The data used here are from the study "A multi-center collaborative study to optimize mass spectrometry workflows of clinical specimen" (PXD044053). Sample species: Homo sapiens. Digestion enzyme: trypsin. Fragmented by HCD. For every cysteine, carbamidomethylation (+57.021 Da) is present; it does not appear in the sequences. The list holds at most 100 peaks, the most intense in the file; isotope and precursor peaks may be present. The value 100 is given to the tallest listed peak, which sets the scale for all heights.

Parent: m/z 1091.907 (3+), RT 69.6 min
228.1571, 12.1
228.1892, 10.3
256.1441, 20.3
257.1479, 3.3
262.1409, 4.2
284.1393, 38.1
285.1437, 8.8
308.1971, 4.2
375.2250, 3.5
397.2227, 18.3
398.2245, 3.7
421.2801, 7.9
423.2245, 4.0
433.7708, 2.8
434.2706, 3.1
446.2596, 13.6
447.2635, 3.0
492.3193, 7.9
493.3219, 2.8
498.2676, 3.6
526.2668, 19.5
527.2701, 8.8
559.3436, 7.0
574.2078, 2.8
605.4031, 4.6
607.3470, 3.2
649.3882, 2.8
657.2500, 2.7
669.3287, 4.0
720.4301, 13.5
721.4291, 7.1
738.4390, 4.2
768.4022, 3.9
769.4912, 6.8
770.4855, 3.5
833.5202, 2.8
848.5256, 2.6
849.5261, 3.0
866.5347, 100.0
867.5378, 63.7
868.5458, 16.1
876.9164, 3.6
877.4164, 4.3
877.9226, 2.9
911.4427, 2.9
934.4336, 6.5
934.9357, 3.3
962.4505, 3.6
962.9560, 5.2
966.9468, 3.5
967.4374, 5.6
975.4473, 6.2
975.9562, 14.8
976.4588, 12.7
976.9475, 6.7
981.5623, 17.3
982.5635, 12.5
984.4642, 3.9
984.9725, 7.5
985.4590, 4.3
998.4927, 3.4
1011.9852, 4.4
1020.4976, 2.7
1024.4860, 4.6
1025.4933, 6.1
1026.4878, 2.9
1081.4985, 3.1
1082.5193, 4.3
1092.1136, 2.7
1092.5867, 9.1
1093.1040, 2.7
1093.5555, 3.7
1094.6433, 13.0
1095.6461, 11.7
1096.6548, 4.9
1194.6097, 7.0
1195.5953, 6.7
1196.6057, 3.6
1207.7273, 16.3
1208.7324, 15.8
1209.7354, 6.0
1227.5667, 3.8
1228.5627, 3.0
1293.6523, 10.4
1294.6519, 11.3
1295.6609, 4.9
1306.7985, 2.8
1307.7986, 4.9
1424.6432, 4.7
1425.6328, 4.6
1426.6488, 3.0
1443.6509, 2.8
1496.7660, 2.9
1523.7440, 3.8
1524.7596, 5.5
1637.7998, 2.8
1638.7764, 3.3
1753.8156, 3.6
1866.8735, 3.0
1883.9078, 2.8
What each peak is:
256.1441,a2
257.1479,a2 M+1
262.1409,y2
284.1393,b2
285.1437,b2 M+1
308.1971,int. PPL
375.2250,y3
397.2227,b3
398.2245,b3 M+1
421.2801,int. PPLI
423.2245,int. LDPP
433.7708,y8^2
434.2706,y8^2 M+1
446.2596,y4
447.2635,y4 M+1
492.3193,int. PPLIA
493.3219,int. PPLIA M+1
498.2676,a4
526.2668,b4
527.2701,b4 M+1
559.3436,y5
605.4031,int. PPLIAL
769.4912,y7
848.5256,y8-18
866.5347,y8
867.5378,y8 M+1
868.5458,y8 M+2
876.9164,b15^2
877.4164,b15^2 M+1
877.9226,b15^2 M+2
975.4473,b17-18^2
975.9562,b17-17^2
976.4588,b17-17^2 M+1
981.5623,y9
982.5635,y9 M+1
984.4642,b17^2
984.9725,b17^2 M+1
1024.4860,b8
1025.4933,b18-17^2
1081.4985,b9
1094.6433,y10
1095.6461,y10 M+1
1096.6548,y10 M+2
1194.6097,b10
1195.5953,b21-18^2
1207.7273,y11
1208.7324,y11 M+1
1209.7354,y11 M+2
1293.6523,b11
1294.6519,b11 M+1
1295.6609,b11 M+2
1306.7985,y12
1523.7440,b13
1524.7596,b13 M+1
1637.7998,b14
1866.8735,b16
Top candidate: PWLEPTYHGIVTENDNTVLLDPPLIALDK (prob. 99%)
Theoretical neutral mass: 3272.6969 Da; Share of listed intensity explained: 76%; Bonds covered: 21 of 28; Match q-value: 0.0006